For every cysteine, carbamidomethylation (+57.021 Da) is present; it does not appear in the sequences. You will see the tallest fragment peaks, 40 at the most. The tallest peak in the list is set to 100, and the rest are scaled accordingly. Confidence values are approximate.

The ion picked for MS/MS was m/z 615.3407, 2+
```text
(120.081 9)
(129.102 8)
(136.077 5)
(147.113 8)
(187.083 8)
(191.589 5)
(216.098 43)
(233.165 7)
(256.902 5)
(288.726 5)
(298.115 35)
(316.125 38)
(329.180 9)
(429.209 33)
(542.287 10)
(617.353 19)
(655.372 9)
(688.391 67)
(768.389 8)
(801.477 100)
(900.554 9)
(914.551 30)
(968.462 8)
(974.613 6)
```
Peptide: [+43.0058]-GSQLIAEDLIK
Confidence in the match: 0.85
Formula: C53H92N14O19
Precursor error: +0.4 ppm
Share of listed intensity explained: 83%
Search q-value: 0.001
Protein match: Uncharacterized protein LOC113499818 (LOC113499818, A0A7E5W6C4)
Position in protein: 126-136
Organism: Trichoplusia ni
Measured neutral mass: 1228.667 Da
Assignments: {"y1 +K": 147.113, "y5": 617.353, "y6 +A": 688.391, "y7 +I": 801.477, "y8 +L": 914.551, "b3 +[+43.0058]-GSQ": 316.125, "b4 +L": 429.209, "b5 +I": 542.287, "y1-H2O": 129.102, "b3-H2O": 298.115, "int. SQ": 216.098, "int. SQL": 329.180}

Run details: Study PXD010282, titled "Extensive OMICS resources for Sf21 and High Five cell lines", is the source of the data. Species in the dataset: Spodoptera frugiperda and Trichoplusia ni. Digest: trypsin. Where isotope peaks gave a fragment's charge, it was converted to its singly charged m/z.